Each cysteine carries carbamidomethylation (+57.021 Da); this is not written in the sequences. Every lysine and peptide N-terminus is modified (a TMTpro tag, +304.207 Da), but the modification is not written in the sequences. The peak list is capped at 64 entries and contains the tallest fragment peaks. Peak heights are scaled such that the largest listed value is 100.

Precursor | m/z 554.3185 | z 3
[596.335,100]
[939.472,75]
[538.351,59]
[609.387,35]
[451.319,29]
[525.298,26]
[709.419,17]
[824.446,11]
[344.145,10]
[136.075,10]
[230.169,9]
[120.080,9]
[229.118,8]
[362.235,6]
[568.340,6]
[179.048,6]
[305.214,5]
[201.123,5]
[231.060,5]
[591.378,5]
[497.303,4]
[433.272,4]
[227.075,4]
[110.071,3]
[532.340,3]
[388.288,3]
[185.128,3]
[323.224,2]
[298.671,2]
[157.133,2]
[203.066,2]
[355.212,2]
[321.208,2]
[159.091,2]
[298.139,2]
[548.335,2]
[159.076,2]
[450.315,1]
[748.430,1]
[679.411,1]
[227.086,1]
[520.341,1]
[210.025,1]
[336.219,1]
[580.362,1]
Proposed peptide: GYAIDDLASK, 0.99
Error: +0.5 ppm
Measured neutral mass: 1659.934 Da
Residues whose order the peaks leave open: none
Assigned peaks: 596.335 b3; 939.472 b6; 538.351 y2; 609.387 y3; 451.319 y1; 525.298 b2; 709.419 b4; 824.446 b5; 344.145 IDD internal; 136.075 immonium Y; 229.118 ID internal; 362.235 b1; 568.340 a3; 305.214 intact tag; 201.123 ID-CO internal; 231.060 DD internal; 591.378 y3-H2O; 497.303 a2; 185.128 AI internal; 157.133 AI-CO internal; 203.066 DD-CO internal; 159.076 AS internal; 520.341 y2-H2O

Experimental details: Proteins were digested with trypsin. What were the spectra measured on? Orbitrap Exploris 480. These are deconvoluted peaks, so an ion of higher charge, the precursor included, can appear at its 1+ m/z.